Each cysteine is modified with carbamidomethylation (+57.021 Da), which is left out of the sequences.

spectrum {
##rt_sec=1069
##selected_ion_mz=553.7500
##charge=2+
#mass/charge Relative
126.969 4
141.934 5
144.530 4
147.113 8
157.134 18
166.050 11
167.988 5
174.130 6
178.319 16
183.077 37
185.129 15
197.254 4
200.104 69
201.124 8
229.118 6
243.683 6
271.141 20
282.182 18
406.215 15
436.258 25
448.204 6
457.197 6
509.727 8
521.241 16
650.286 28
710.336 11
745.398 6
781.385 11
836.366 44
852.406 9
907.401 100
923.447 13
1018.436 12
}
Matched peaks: 147.11 y1 | 406.22 y3 | 521.24 y4 | 650.29 y5 | 836.37 y6 | 907.40 y7 | 200.10 b2 | 271.14 b3 | 1018.44 y8-NH3 | 509.73 y8-NH3^2+ | 183.08 b2-NH3
Suggested sequence: AQAWEDCVK
How sure: 0.99
PTMs: only the fixed ones | Monoisotopic mass: 1105.4862 Da | Cleavages seen: 6 of 8 | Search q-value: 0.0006 | Order not fixed by the main ion series: A1-Q2, C7-V8

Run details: The material is from Homo sapiens. Recorded for this sample: strain: HepG2; material: cell lysate; extract: biotinylated RNA probe streptavidin pull-down; fraction: gel band 02. Proteolytic enzyme: trypsin. Measured on Orbitrap Fusion Lumos.